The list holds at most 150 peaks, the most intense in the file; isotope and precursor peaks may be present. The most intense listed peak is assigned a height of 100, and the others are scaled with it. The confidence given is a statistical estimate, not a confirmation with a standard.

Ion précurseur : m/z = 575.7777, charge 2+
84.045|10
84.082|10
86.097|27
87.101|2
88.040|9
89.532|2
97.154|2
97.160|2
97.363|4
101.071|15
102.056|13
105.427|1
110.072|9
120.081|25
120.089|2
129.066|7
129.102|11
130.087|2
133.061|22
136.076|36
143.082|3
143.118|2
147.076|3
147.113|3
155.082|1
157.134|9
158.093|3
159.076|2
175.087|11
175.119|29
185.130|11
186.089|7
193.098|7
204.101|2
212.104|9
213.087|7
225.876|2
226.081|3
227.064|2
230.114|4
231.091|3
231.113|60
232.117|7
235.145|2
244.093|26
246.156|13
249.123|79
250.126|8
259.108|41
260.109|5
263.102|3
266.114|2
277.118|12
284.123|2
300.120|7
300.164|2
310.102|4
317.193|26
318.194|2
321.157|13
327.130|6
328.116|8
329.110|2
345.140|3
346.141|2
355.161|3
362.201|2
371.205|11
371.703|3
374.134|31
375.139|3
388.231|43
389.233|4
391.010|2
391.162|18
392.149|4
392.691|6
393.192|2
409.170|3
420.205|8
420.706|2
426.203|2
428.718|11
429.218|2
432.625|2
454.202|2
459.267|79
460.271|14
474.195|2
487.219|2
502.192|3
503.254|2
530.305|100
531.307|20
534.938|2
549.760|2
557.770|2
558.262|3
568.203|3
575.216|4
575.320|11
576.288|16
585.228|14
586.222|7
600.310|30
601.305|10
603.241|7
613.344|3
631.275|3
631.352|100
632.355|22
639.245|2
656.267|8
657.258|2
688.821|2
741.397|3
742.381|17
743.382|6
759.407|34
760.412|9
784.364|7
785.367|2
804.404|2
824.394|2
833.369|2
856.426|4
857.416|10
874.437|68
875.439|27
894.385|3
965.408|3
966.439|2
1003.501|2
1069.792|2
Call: EFDQTAAAAAR - 99%
PTMs: none
Chemical formula: C48H75N15O18
Calculated mass: 1149.5415 Da
Explained intensity: 66%
Organism: Paracoccus denitrificans
Measured neutral mass: 1149.541 Da
Stretches of unproven order: E1-F2
Explained peaks:
84.045: imm E-18
88.040: imm D
101.071: imm Q
102.056: a1
120.081: imm F
143.082: int AA
158.093: y1-17
175.119: y1
212.104: int QT-18
230.114: int QT
244.093: int DQ
246.156: y2
249.123: a2
250.126: a2 iso1
259.108: b2-18
260.109: b2-18 iso1
263.102: int FD
277.118: b2
300.164: y3-17
317.193: y3
318.194: y3 iso1
327.130: int DQT-18
345.140: int DQT
371.205: y4-17
374.134: b3-18
375.139: b3-18 iso1
388.231: y4
389.233: y4 iso1
391.162: int FDQ
392.149: b3
428.718: y9-18^2
429.218: y9-18^2 iso1
459.267: y5
460.271: y5 iso1
502.192: b4-18
530.305: y6
531.307: y6 iso1
603.241: b5-18
613.344: y7-18
631.352: y7
632.355: y7 iso1
741.397: y8-18
742.381: y8-17
743.382: y8-17 iso1
759.407: y8
760.412: y8 iso1
856.426: y9-18
857.416: y9-17
874.437: y9
875.439: y9 iso1
1003.501: y10-18

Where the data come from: The sample under study is from Paracoccus denitrificans SD1. Experimental condition: material: cells. Proteins were digested with trypsin. Mass spectrometer Orbitrap Exploris 480, fragmentation HCD.